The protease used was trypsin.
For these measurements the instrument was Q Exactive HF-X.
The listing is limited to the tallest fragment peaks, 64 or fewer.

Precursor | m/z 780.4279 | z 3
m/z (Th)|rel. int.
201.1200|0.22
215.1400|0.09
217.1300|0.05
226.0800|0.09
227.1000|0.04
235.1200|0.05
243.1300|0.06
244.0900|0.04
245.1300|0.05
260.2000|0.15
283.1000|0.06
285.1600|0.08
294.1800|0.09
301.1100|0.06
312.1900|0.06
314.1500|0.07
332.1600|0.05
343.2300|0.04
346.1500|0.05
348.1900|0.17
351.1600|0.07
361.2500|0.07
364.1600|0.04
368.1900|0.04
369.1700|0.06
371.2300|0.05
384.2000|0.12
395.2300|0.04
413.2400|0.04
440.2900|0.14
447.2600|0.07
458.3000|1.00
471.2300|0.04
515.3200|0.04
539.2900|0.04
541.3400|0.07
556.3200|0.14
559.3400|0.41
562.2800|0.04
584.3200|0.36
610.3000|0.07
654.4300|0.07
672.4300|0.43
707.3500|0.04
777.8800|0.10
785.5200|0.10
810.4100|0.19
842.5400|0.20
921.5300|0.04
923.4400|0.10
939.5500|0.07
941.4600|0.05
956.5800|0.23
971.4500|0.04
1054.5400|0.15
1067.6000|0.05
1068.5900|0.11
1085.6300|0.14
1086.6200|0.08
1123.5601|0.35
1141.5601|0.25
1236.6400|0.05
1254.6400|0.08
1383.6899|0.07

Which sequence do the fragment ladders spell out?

In neutral form, the 3+ precursor at m/z 780.4279 has a mass of 2338.262 Da.

Stepping through the y ions from the C-terminus, beginning from water plus a proton (19.018):
y2 260.2000: +241.1822 = a gap, perhaps K + L/I
y3 361.2500: +101.0500 = T
y4 458.3000: +97.0500 = P
y5 559.3400: +101.0400 = T
y6 672.4300: +113.0900 = L/I
y7 785.5200: +113.0900 = L/I
y8 842.5400: +57.0200 = G
y9 956.5800: +114.0400 = N
y10 1085.6300: +129.0500 = E
How far from the last y ion to MH+? 1253.64 = an unresolved gap

Stepping through the b ions from the N-terminus, beginning from a proton (1.007):
b2 201.1200: +200.1127 = a gap, perhaps L/I + S, or T + V
b3 348.1900: +147.0700 = F
b4 447.2600: +99.0700 = V
b5 584.3200: +137.0600 = H
b7 810.4100: +226.0900 = a gap, perhaps E + P
b9 1054.5400: +244.1300 = a gap, perhaps F + P, or L/I + M
b10 1141.5601: +87.0201 = S
b11 1254.6400: +113.0799 = L/I
b12 1383.6899: +129.0499 = E

What the steps support is <gap 200.1127>FVH<gap 226.0900><gap 244.1300>SLENGLLTPT<gap 241.1822>; they leave the rest open. I and L are not distinguished.

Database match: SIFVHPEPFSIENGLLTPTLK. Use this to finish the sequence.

200.1127: SI, 200.116 by calculation
226.0900: PE, 226.095 by calculation
244.1300: PF, 244.121 by calculation
241.1822: LK, 241.179 by calculation
The whole peptide comes to 2338.257 Da, against 2338.262 measured.

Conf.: very high
Peaks accounted for:
- b2, 201.1200
- int LT, 215.1400
- int HP, 235.1200
- int PF, 245.1300
- y2, 260.2000
- int LTP-H2O, 294.1800
- int LTP, 312.1900
- int PFS-H2O, 314.1500
- int PFS, 332.1600
- y3-H2O, 343.2300
- int HPE-H2O, 346.1500
- b3, 348.1900
- y3, 361.2500
- int HPE, 364.1600
- int LTPT, 413.2400
- y4-H2O, 440.2900
- b4, 447.2600
- y4, 458.3000
- y5-H2O, 541.3400
- y5, 559.3400
- b10-H2O++, 562.2800
- b5, 584.3200
- y6-H2O, 654.4300
- y6, 672.4300
- b14++, 777.8800
- y7, 785.5200
- b7, 810.4100
- y8, 842.5400
- y9-NH3, 939.5500
- y9, 956.5800
- b9, 1054.5400
- y10-H2O, 1067.6000
- y10-NH3, 1068.5900
- y10, 1085.6300
- b10-H2O, 1123.5601
- b10, 1141.5601
- b11-H2O, 1236.6400
- b11, 1254.6400
- b12, 1383.6899